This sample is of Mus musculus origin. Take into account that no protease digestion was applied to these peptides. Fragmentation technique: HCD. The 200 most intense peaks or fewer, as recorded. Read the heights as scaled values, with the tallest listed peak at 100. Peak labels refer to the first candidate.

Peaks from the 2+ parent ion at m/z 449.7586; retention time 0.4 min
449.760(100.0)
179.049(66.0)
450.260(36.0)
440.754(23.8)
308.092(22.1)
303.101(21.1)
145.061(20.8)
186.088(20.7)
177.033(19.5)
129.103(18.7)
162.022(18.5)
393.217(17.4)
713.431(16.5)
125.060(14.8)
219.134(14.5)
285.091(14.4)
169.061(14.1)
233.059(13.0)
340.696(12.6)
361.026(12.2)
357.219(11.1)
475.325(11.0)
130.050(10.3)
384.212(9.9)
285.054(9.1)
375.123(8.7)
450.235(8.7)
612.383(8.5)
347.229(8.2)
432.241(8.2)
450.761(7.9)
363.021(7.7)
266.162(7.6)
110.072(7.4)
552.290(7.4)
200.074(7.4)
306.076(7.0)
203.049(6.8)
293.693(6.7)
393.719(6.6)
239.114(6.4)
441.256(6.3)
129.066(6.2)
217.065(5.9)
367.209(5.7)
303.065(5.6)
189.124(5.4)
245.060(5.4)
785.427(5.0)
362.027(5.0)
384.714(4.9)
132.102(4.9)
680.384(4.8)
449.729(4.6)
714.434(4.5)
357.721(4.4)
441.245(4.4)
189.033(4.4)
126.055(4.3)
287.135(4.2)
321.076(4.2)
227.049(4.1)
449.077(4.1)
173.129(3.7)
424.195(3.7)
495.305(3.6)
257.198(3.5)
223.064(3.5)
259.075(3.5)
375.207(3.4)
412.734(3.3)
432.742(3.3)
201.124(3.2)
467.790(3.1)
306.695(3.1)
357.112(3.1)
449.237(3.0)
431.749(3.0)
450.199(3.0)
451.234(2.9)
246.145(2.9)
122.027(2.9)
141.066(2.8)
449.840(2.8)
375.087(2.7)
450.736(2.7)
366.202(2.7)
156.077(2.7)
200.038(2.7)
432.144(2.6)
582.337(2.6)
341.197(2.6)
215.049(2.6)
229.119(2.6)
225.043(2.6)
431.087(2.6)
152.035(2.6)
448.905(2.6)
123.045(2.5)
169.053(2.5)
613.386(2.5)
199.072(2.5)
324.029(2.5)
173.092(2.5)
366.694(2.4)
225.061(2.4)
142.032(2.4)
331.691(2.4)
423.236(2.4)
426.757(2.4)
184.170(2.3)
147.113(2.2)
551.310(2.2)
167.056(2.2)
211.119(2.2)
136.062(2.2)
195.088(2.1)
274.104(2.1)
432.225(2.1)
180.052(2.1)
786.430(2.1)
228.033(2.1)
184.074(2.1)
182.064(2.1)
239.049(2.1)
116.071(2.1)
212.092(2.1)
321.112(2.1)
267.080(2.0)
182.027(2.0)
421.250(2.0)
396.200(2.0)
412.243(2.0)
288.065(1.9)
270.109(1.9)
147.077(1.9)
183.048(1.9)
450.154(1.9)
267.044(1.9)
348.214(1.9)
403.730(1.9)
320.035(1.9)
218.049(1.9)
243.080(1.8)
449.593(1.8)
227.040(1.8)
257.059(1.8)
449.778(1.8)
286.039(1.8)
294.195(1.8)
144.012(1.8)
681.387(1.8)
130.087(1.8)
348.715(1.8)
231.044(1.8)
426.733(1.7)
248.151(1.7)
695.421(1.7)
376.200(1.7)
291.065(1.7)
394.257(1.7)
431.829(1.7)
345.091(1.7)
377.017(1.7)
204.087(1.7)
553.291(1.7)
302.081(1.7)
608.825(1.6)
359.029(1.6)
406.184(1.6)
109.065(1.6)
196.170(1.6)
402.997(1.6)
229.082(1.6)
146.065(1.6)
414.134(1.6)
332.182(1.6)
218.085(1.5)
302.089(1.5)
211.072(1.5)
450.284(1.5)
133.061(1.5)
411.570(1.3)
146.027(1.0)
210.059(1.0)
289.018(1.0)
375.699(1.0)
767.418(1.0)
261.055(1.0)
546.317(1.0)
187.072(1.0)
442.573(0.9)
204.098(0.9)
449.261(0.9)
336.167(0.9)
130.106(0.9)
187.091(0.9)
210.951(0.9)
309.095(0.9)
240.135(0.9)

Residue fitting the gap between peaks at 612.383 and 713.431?
That is a gap of 101.048, so it matches threonine (T) (residue mass 101.048).

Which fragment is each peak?
110.072 is imm. H, 132.102 is y1, 169.061 is b2-NH3, 186.088 is b2, 187.091 is b2 13C, 201.124 is y2-H2O, 204.087 is b4-NH3++, 219.134 is y2, 270.109 is b3-NH3, 287.135 is b3, 306.695 is y5++, 331.691 is b6-H2O++, 332.182 is b6-NH3++, 340.696 is b6++, 341.197 is b6++ 13C, 347.229 is y3, 348.214 is y6-H2O++, 357.219 is y6++, 357.721 is y6++ 13C, 367.209 is int. THK, 375.207 is b7-H2O++, 375.699 is b7-NH3++, 384.212 is b7++, 384.714 is b7++ 13C, 394.257 is int. HKK, 396.200 is a4, 406.184 is b4-H2O, 412.243 is y7-H2O++, 412.734 is y7-NH3++, 421.250 is y7++, 424.195 is b4, 440.754 is p-H2O++, 441.245 is p-NH3++, 441.256 is p-H2O++ 13C, 449.760 is p++, 475.325 is y4, 495.305 is int. THKK, 552.290 is b5, 553.291 is b5 13C, 612.383 is y5, 613.386 is y5 13C, 680.384 is b6, 681.387 is b6 13C, 695.421 is y6-H2O, 713.431 is y6, 714.434 is y6 13C, 767.418 is b7

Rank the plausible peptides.
GQTHKKSL
Est. probability: 99%

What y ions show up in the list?
y1, y2, y3, y4, y5, y6 and y7.

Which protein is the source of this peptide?
Glucose-6-phosphatase catalytic subunit 1 (G6pc1, P35576), residues 350 to 357.

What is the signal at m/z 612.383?
mz=612.383; ion=y5; description=the last 5 residues (HKKSL), charge 1+